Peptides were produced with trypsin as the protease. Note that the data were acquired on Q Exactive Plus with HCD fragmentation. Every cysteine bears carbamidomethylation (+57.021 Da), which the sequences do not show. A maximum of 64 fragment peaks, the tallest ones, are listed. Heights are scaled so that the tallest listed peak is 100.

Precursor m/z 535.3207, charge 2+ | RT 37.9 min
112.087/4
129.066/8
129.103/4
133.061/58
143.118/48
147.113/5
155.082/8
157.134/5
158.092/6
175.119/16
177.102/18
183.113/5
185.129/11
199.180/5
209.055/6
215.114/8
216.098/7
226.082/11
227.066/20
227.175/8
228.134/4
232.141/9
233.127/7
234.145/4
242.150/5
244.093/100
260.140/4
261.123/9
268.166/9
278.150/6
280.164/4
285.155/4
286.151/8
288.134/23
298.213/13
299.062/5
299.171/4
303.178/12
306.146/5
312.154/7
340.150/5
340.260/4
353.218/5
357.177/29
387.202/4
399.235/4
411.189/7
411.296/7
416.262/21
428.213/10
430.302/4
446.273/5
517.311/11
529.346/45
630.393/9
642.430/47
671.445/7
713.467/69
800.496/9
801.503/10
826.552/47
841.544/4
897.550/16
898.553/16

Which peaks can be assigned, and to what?
175.119 y1, 232.141 y2, 303.178 y3, 416.262 y4, 529.346 y5, 642.430 y6, 713.467 y7, 826.552 y8, 244.093 b2, 357.177 b3, 428.213 b4, 158.092 y1-NH3, 215.114 y2-NH3, 286.151 y3-NH3, 399.235 y4-NH3, 226.082 b2-H2O, 227.066 b2-NH3, 340.150 b3-NH3, 411.189 b4-NH3, 216.098 a2, 129.066 internal AG, 157.134 internal LA-CO, 185.129 internal LA, 199.180 internal IL-CO, 227.175 internal IL, 242.150 internal QL, 298.213 internal LAI, 340.260 internal ILL, 411.296 internal LAIL, 112.087 immonium R-NH3

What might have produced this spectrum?
DQLAILLAGR
Conf.: 0.99
Also possible: n/a

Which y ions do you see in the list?
y1, y2, y3, y4, y5, y6, y7 and y8.

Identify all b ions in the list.
b2, b3 and b4.